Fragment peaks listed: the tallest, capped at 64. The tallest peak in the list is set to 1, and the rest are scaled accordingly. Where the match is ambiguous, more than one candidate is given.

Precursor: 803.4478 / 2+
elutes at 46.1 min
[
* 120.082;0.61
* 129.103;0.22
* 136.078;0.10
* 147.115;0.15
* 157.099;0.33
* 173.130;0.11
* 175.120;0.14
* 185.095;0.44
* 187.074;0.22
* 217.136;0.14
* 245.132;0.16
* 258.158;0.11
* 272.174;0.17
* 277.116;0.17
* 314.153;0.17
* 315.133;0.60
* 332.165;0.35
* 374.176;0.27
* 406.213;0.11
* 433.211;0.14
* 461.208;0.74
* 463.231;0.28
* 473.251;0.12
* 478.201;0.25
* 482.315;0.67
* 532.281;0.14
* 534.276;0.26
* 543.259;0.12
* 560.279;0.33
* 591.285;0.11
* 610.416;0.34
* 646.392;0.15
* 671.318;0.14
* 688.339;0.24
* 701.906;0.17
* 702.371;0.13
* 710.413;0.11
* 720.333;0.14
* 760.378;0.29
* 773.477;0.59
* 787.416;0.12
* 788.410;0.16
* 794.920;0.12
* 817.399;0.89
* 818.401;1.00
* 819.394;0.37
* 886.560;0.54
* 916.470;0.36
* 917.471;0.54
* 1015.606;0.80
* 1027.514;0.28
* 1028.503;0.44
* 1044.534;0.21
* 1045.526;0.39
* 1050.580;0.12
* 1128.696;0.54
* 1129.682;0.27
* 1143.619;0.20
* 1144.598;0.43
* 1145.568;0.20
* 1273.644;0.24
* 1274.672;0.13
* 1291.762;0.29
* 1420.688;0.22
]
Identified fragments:
* 175.12 = y1
* 272.17 = y2
* 482.32 = y4
* 610.42 = y5
* 773.48 = y6
* 886.56 = y7
* 1015.61 = y8
* 1128.70 = y9
* 1291.76 = y10
* 646.39 = y10^2
* 710.41 = y11^2
* 187.07 = b2
* 315.13 = b3
* 478.20 = b4
* 591.29 = b5
* 720.33 = b6
* 701.91 = y11-17^2
* 794.92 = p-17^2
* 136.08 = Y immonium
Match: GEQYLELYKPLPR
Probability correct: 99%
Molecular formula: C75H116N18O21; Monoisotopic mass: 1604.8562 Da; Mass error: +15.4 ppm; Share of listed intensity explained: 32%; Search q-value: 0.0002; Species: Homo sapiens; Measured neutral mass: 1604.881 Da; Peptide ends: one end was not made by the enzyme

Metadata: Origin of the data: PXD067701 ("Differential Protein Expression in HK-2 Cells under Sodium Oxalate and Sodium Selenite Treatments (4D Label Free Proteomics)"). Sample organism: Homo sapiens. Sample conditions: strain: HK-2; material: cells. The digesting enzyme was trypsin. These are HCD spectra acquired on Q Exactive.